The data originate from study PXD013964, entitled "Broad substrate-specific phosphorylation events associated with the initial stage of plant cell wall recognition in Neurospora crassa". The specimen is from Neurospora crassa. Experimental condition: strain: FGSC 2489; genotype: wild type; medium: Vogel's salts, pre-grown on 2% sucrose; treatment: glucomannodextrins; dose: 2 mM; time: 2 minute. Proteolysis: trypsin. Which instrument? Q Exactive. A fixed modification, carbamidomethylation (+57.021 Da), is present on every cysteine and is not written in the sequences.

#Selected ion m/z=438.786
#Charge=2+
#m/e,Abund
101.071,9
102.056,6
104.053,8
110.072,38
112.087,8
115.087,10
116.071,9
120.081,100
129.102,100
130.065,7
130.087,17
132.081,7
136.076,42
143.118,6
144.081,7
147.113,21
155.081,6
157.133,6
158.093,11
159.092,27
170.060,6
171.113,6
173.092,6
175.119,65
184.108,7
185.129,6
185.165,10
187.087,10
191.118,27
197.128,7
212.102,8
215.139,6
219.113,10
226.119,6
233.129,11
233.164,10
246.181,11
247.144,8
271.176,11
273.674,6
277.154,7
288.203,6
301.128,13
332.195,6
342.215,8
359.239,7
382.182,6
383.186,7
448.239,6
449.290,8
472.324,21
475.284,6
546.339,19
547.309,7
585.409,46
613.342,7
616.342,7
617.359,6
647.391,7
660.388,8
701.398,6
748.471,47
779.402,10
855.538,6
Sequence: KYLLALR (toss-up) / KYILAIR (toss-up)
Fragment assignments under the best match: 175.12 -> y1; 288.20 -> y2; 359.24 -> y3; 472.32 -> y4; 585.41 -> y5; 748.47 -> y6; 158.09 -> y1-NH3; 271.18 -> y2-NH3; 342.22 -> y3-NH3; 112.09 -> immonium R-NH3; 136.08 -> immonium Y